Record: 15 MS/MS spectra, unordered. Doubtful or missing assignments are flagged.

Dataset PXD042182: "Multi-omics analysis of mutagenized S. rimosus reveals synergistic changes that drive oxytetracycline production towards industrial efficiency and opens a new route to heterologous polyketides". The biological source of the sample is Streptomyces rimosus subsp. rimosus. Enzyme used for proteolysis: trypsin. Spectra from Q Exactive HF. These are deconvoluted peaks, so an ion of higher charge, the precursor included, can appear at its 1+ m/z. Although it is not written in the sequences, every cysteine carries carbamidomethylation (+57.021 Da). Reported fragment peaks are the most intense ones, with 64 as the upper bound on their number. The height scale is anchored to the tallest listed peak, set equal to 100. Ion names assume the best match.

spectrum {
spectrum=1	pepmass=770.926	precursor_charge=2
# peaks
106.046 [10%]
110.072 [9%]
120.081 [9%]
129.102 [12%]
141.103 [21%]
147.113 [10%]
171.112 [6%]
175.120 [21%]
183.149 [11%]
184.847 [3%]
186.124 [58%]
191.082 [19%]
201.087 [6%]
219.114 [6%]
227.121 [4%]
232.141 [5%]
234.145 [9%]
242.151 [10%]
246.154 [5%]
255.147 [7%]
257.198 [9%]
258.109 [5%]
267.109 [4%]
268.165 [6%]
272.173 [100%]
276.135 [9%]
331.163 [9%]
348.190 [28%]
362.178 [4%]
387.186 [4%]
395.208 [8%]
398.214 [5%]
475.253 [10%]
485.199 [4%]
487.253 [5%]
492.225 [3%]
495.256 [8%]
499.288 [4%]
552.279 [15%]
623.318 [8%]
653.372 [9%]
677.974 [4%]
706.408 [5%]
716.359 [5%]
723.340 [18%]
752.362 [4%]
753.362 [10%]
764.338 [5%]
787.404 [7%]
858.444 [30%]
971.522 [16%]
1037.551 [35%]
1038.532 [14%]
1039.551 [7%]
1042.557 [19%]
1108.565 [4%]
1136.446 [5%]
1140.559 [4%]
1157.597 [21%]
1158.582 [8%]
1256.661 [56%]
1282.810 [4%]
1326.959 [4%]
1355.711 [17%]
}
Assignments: nothing assigned
Putative peptide: not identified
Neutral mass: 1539.837 Da

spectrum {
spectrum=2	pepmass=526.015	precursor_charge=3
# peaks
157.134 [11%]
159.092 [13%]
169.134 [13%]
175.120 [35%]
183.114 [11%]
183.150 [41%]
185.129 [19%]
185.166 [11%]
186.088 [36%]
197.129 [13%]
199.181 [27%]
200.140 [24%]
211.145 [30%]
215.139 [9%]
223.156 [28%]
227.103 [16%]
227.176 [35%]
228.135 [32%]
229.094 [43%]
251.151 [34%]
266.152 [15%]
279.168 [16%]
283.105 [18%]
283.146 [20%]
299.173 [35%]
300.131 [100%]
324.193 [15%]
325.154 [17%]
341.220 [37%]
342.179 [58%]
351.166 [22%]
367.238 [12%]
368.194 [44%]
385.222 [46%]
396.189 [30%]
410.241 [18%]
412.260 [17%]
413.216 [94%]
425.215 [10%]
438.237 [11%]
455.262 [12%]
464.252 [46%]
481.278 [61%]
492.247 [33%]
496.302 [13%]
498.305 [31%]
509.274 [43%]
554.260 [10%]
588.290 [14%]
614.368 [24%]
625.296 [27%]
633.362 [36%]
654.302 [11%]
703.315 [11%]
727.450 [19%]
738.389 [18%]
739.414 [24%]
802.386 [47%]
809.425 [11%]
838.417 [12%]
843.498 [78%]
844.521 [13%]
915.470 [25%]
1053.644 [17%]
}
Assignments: nothing assigned
Putative peptide: unknown
Neutral mass: 1575.023 Da

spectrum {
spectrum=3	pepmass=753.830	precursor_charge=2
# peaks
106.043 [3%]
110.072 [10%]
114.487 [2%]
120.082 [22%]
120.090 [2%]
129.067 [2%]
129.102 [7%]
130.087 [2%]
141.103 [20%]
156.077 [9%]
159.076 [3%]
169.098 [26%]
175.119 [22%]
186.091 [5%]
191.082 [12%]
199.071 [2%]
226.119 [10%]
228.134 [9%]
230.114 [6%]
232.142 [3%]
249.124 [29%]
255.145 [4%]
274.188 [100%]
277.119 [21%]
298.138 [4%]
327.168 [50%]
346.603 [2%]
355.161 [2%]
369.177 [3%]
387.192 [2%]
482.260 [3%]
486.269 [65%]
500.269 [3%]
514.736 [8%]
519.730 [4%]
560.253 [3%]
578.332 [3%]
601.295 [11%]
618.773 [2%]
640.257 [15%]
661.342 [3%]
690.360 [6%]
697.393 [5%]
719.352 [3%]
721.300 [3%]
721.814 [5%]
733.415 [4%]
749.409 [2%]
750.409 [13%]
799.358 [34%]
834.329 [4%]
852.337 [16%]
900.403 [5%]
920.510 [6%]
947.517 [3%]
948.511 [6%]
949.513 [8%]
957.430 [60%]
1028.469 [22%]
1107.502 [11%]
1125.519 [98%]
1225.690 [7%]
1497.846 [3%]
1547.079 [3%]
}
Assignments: nothing assigned
Putative peptide: no reliable match
Neutral mass: 1505.645 Da

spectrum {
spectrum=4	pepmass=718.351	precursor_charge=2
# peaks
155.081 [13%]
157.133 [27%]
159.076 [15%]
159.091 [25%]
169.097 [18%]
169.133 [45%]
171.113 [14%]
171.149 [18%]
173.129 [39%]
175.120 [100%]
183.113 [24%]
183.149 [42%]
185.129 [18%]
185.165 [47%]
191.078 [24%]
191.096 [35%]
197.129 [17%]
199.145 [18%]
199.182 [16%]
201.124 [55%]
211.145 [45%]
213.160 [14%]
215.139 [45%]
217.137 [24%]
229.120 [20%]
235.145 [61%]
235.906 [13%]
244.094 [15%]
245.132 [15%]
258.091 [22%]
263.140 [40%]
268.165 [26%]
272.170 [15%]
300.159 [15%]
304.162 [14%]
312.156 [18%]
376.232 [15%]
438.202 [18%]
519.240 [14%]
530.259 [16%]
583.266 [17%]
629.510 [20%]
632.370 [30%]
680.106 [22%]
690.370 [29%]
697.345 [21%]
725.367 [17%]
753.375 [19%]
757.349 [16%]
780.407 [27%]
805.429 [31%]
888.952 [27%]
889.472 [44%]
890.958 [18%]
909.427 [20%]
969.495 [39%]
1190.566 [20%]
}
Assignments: nothing assigned
Putative peptide: not identified
Neutral mass: 1434.687 Da

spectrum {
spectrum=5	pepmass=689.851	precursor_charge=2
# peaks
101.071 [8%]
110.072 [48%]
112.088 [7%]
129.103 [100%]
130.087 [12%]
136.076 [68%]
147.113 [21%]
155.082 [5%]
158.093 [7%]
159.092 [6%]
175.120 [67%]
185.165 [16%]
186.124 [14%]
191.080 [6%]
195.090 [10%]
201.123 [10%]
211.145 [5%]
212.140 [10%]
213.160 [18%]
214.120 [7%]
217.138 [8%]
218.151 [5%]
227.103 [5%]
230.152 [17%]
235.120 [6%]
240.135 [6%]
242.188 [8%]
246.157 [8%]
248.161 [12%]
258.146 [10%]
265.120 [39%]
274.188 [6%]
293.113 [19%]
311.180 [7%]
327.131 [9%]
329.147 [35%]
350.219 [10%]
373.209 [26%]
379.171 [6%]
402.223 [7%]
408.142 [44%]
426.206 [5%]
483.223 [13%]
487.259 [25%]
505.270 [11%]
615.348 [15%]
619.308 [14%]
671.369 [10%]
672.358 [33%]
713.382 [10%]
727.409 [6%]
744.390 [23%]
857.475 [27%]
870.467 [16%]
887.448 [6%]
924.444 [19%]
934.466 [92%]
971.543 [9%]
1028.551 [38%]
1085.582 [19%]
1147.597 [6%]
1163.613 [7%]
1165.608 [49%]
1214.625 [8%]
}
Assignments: nothing assigned
Putative peptide: unidentified
Neutral mass: 1377.687 Da

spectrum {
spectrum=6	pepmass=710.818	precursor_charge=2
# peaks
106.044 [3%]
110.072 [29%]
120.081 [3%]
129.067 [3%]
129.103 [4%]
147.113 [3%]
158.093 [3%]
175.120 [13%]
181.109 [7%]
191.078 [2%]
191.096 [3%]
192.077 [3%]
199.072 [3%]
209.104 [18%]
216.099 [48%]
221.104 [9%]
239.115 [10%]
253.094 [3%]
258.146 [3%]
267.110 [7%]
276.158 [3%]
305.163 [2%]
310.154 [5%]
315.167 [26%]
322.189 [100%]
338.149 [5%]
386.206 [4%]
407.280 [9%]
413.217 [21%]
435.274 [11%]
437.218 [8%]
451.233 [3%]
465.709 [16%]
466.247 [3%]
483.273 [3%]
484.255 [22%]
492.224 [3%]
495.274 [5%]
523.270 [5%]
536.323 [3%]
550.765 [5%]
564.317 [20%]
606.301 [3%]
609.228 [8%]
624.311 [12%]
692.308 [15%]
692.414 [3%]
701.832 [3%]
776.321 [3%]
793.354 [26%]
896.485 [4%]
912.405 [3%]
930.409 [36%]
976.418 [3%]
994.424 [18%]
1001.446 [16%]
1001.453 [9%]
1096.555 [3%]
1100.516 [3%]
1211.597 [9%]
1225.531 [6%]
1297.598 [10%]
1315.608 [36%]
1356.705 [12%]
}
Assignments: nothing assigned
Putative peptide: not identified
Neutral mass: 1419.621 Da

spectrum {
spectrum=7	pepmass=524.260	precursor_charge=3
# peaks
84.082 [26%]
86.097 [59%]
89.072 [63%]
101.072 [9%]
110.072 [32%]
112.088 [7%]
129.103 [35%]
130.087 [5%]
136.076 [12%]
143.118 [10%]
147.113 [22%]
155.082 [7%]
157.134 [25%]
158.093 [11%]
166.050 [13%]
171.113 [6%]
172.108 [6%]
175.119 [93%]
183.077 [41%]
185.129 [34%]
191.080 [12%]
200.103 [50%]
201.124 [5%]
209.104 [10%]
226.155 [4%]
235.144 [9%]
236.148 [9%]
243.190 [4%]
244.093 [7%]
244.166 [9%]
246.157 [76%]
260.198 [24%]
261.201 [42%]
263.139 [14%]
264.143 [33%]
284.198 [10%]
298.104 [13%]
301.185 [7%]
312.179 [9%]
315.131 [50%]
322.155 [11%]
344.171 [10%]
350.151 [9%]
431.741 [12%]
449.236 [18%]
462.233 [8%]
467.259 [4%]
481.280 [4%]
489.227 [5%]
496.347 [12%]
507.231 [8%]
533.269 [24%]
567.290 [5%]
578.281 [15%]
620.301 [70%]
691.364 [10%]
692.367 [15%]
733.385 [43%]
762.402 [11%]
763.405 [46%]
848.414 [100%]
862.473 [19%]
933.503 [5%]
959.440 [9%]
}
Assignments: nothing assigned
Putative peptide: no confident match
Neutral mass: 1569.758 Da

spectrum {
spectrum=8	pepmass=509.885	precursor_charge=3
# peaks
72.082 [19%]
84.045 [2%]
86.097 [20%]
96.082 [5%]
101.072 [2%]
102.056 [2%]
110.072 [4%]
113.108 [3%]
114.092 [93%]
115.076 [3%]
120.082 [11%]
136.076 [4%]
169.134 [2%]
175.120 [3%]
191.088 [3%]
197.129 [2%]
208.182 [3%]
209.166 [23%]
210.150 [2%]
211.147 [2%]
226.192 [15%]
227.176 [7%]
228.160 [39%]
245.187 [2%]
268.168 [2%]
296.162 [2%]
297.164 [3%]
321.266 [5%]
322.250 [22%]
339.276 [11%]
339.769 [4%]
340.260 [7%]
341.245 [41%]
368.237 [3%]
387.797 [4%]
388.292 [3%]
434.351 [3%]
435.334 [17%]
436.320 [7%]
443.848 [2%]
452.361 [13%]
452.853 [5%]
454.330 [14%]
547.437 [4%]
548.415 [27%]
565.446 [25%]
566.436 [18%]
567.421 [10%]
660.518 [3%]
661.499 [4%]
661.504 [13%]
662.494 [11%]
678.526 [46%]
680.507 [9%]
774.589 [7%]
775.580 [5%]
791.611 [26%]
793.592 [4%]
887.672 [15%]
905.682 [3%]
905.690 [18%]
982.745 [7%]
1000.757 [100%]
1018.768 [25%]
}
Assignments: nothing assigned
Putative peptide: unknown
Neutral mass: 1526.633 Da

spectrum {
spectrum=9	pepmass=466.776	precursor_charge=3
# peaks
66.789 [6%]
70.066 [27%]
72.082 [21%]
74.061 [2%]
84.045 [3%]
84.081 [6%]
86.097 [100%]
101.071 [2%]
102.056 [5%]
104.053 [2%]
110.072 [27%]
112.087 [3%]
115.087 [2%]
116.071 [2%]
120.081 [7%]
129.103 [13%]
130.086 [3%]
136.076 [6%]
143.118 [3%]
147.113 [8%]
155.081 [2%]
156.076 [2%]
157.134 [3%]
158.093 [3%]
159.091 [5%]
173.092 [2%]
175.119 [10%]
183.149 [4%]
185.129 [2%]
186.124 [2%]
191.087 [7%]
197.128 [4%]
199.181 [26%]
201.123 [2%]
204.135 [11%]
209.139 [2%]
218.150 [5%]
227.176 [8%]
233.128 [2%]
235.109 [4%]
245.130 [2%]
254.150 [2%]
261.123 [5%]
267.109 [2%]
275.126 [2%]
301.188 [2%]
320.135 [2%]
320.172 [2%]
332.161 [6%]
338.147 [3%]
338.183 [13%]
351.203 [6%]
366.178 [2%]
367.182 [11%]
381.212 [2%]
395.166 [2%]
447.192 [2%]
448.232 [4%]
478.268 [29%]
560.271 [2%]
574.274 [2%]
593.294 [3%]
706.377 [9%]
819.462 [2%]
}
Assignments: nothing assigned
Putative peptide: not identified
Neutral mass: 1397.306 Da

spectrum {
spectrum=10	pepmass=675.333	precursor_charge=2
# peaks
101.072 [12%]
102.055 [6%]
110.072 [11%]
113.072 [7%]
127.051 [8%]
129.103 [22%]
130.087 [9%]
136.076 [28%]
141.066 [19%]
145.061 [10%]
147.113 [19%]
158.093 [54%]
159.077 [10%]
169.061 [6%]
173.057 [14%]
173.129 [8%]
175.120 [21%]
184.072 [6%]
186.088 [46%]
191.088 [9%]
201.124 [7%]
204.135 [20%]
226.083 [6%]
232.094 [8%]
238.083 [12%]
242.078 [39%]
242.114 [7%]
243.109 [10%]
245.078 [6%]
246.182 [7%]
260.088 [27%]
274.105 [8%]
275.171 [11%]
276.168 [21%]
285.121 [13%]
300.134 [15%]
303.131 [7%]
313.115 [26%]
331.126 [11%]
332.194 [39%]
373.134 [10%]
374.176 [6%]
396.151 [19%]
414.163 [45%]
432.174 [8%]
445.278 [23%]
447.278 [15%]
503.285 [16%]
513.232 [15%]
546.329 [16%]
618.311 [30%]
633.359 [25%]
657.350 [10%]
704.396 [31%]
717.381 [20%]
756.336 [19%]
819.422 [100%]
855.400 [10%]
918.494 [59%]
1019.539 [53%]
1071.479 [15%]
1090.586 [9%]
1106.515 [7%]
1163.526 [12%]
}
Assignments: nothing assigned
Putative peptide: not identified
Neutral mass: 1348.651 Da

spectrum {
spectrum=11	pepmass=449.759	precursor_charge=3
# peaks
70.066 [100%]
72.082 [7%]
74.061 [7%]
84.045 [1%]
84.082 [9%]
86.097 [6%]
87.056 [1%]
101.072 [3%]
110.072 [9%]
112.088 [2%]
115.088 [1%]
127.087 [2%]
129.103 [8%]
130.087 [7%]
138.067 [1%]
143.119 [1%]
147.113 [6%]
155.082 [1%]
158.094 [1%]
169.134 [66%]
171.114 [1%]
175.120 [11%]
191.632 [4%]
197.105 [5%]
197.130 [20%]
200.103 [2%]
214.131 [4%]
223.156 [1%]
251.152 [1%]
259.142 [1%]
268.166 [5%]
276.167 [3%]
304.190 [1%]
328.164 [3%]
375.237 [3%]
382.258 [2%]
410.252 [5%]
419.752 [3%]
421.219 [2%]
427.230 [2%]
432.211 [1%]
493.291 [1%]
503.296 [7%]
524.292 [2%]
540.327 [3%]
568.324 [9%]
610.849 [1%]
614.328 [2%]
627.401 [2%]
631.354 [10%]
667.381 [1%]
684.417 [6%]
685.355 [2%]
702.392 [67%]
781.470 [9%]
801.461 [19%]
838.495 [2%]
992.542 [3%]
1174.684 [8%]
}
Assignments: nothing assigned
Putative peptide: not identified
Neutral mass: 1346.255 Da

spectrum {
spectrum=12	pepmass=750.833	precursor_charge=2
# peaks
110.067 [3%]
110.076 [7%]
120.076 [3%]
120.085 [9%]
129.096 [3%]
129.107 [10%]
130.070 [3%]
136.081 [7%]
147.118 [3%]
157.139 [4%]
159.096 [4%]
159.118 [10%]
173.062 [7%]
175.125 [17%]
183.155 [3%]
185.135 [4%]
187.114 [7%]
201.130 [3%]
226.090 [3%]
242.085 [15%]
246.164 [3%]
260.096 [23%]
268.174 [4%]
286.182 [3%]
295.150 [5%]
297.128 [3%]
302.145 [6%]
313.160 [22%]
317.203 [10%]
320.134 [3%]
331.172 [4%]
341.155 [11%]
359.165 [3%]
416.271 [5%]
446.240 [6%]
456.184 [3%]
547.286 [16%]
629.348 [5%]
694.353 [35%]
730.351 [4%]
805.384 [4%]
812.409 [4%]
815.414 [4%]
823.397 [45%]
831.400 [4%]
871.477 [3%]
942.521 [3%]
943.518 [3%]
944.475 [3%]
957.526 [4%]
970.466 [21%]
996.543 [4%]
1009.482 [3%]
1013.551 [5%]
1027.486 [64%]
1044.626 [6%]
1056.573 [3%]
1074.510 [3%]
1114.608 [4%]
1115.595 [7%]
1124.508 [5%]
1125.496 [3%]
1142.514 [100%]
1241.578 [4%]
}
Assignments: nothing assigned
Putative peptide: unknown
Neutral mass: 1499.651 Da

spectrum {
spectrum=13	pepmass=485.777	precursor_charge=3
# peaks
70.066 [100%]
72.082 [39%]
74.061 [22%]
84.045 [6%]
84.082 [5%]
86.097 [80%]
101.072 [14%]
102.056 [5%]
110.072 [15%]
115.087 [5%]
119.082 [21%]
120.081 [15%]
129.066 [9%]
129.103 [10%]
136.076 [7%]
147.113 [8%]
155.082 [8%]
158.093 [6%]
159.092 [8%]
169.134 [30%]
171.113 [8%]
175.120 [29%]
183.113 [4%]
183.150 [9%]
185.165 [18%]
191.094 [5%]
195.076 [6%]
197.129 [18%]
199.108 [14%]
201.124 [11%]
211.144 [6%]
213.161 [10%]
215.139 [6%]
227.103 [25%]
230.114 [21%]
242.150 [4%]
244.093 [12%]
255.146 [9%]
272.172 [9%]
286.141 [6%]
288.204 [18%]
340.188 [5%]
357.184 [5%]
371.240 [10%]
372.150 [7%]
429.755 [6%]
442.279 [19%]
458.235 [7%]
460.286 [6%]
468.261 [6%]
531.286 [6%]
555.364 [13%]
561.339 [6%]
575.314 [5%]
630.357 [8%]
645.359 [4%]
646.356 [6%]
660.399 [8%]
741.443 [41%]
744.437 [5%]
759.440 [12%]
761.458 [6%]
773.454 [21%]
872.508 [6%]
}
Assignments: nothing assigned
Putative peptide: no confident match
Neutral mass: 1454.309 Da

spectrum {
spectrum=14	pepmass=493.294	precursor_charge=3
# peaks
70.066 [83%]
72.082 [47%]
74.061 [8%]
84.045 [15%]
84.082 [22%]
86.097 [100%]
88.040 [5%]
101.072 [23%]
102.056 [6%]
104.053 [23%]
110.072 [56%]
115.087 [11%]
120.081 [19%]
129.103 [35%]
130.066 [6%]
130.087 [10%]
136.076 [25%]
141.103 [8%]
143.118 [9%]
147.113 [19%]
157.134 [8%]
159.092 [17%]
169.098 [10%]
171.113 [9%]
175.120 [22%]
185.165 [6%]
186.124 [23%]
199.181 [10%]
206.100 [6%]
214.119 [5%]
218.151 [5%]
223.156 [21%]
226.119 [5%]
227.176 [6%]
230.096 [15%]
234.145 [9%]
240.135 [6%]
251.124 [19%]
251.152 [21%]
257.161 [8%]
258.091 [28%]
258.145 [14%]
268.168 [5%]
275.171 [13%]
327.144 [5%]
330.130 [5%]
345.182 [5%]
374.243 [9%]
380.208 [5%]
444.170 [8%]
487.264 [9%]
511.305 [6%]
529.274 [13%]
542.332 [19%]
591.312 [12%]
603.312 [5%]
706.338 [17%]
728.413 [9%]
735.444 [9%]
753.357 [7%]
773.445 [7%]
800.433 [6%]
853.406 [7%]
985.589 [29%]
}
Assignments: nothing assigned
Putative peptide: unassigned
Neutral mass: 1476.860 Da

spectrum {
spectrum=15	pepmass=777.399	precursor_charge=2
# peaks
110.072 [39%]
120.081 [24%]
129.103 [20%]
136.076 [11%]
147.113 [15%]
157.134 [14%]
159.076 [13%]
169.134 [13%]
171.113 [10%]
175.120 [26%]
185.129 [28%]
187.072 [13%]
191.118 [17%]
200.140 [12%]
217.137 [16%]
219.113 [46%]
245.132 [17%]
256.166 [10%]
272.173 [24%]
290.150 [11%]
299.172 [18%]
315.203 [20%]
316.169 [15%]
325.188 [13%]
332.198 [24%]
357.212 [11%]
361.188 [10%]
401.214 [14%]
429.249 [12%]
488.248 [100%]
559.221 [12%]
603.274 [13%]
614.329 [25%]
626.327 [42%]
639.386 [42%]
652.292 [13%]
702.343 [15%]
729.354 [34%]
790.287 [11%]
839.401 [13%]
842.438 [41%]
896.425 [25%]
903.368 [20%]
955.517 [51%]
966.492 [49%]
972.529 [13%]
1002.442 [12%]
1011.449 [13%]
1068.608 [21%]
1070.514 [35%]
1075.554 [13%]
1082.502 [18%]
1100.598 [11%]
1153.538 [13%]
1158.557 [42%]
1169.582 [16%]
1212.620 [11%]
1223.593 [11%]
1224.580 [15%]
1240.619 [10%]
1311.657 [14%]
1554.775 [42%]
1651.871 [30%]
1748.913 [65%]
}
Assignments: nothing assigned
Putative peptide: no peptide assigned
Neutral mass: 1552.783 Da